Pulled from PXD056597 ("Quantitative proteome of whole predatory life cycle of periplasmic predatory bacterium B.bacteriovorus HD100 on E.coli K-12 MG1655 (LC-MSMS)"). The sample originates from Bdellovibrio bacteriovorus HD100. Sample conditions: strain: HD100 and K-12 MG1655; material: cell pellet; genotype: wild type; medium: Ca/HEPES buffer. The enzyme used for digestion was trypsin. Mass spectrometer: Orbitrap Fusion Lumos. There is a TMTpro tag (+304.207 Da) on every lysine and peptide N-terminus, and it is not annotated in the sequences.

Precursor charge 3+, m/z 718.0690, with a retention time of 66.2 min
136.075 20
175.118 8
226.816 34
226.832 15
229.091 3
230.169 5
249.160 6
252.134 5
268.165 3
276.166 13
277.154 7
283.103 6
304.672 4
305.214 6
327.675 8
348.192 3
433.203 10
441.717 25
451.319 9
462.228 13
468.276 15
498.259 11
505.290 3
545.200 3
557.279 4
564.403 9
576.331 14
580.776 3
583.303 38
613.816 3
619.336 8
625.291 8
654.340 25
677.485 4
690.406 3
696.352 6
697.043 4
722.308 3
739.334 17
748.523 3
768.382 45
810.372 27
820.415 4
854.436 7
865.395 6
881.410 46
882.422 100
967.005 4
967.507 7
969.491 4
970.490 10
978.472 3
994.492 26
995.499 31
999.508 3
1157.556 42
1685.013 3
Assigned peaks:
451.319: y1 +K
564.403: y2 +L
677.485: y3 +I
748.523: y4 +A
505.290: b2 +AE
576.331: b3 +A
820.415: b5 +PM(ox)
305.214: cleaved tag
What it could be:
#1 AEAPM(ox)GQDGVQAILK (good, 90%)
Molecular formula: C81[13C]14H160N20[15N]4O29S; Precursor error: -0.1 ppm; Cleavages seen: 7 of 14; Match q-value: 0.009; Neutral mass: 2151.185 Da
Another precursor seems to contribute: YDANNIYLAANYGETR [z=3] - y1 175.118, y2 276.166, y4 462.228, b2 583.303, y5 625.291, b3 654.340, y6 739.334, b4 768.382, y7 810.372, y8 881.410, b5 882.422, y9 994.492, y10 1157.556